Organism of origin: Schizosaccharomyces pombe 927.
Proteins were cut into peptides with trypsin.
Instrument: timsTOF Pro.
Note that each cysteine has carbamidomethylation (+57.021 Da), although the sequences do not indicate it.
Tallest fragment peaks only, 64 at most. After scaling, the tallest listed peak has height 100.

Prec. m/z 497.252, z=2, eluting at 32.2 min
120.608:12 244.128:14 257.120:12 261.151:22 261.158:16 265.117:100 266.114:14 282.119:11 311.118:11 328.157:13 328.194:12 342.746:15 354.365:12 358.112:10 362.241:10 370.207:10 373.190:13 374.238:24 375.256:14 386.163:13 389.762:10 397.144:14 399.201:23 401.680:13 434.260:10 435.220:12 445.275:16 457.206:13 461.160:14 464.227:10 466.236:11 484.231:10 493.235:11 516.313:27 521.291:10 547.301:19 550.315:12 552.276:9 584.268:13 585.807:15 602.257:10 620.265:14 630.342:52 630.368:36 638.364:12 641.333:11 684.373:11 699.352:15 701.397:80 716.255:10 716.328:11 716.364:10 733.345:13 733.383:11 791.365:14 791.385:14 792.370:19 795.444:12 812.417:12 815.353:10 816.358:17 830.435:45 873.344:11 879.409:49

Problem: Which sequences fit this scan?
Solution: YEANAAINK [0.99]

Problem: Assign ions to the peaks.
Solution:
- 261.158: y2+
- 374.238: y3+
- 445.275: y4+
- 516.313: y5+
- 701.397: y7+
- 830.435: y8+
- 620.265: b6+
- 733.345: b7+
- 244.128: y2-NH3+
- 684.373: y7-NH3+
- 812.417: y8-H2O+
- 461.160: b4-NH3+
- 602.257: b6-H2O+
- 716.328: b7-NH3+
- 265.117: a2+
- 370.207: NAAI internal
- 386.163: EANA internal

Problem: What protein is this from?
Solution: Small ribosomal subunit protein mS43 (SPBC16A3.14, O42919), residues 134 to 142.

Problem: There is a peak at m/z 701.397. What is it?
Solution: Peak at m/z 701.397, assigned y7+: the last 7 residues (ANAAINK), charge 1+.